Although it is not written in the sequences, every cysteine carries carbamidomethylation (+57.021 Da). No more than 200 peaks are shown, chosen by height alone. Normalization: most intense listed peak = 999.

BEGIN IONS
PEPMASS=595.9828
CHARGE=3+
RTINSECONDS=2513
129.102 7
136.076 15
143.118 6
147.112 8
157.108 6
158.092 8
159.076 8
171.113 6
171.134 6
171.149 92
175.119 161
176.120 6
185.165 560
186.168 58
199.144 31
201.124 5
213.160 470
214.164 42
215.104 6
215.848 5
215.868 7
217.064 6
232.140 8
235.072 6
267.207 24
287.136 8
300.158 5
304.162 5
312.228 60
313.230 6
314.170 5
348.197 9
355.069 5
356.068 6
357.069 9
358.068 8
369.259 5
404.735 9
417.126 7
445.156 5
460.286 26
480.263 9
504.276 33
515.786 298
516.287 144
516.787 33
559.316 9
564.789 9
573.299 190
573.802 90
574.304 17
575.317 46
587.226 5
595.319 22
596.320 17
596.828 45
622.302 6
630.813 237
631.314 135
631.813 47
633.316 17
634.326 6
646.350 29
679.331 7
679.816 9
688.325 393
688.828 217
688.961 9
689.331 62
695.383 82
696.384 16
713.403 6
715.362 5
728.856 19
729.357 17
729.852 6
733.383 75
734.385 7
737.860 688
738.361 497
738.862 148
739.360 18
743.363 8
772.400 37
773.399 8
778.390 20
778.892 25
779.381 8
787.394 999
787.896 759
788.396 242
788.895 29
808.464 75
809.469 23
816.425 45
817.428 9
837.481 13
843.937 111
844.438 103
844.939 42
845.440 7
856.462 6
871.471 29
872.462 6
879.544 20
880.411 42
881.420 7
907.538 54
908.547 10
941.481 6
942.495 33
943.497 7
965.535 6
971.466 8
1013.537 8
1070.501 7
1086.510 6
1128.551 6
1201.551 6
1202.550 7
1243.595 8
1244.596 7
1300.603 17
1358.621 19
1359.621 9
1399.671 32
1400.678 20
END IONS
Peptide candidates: {"VLVVDDDAAVRESLER": 0.99}
Mods: none
Elemental formula: C75H128N22O28
Precursor error: -0.2 ppm
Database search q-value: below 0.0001
Protein: Transcriptional regulatory protein (FRAAL1850, Q0RPN0)
Location: 10-25
Taxon: Frankia alni
Neutral mass: 1784.927 Da
Residues the ladder does not order: A9-R11, S13-L14
Assignments:
  175.119 y1 +R
  304.162 y2 +E
  504.276 y4 +SL
  633.316 y5 +E
  480.263 y8(2+) +AVR
  515.786 y9(2+) +A
  573.299 y10(2+) +D
  630.813 y11(2+) +D
  688.325 y12(2+) +D
  737.860 y13(2+) +V
  787.394 y14(2+) +V
  843.937 y15(2+) +L
  213.160 b2 +VL
  312.228 b3 +V
  157.108 y1-18
  158.092 y1-17
  287.136 y2-17
  772.400 y6-17
  871.471 y7-17
  942.495 y8-17
  1013.537 y9-17
  564.789 y10-17(2+)
  1243.595 y11-17
  622.302 y11-17(2+)
  1358.621 y12-17
  679.816 y12-17(2+)
  728.856 y13-18(2+)
  778.390 y14-18(2+)
  733.383 b14-17(2+)
  185.165 a2
  143.118 internal AV-28
  171.113 internal AV
  171.149 internal VV-28
  199.144 internal VV
  201.124 internal SL
  215.104 internal VD
  314.170 internal VVD
  417.126 internal DDDA
  445.156 internal VDDD
  186.168 a2 isotope
  214.164 b2 isotope
  313.230 b3 isotope
  516.287 y9(2+) isotope
  516.787 y9(2+) 2nd isotope
  573.802 y10(2+) isotope
  574.304 y10(2+) 2nd isotope
  631.314 y11(2+) isotope
  631.813 y11(2+) 2nd isotope
  688.828 y12(2+) isotope
  689.331 y12(2+) 2nd isotope
  729.357 y13-18(2+) isotope
  738.361 y13(2+) isotope
  738.862 y13(2+) 2nd isotope
  739.360 y13(2+) 3rd isotope
  773.399 y6-17 isotope
  778.892 y14-18(2+) isotope
  787.896 y14(2+) isotope
  788.396 y14(2+) 2nd isotope
  788.895 y14(2+) 3rd isotope
  844.438 y15(2+) isotope
  844.939 y15(2+) 2nd isotope
  845.440 y15(2+) 3rd isotope
  943.497 y8-17 isotope
  1244.596 y11-17 isotope
  1359.621 y12-17 isotope

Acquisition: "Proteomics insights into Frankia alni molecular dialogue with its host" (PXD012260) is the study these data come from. Derived from Frankia alni ACN14a. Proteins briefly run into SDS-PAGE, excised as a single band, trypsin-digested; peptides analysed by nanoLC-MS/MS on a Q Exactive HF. Recorded for this sample: strain: ACN14a. Digestion protease: trypsin.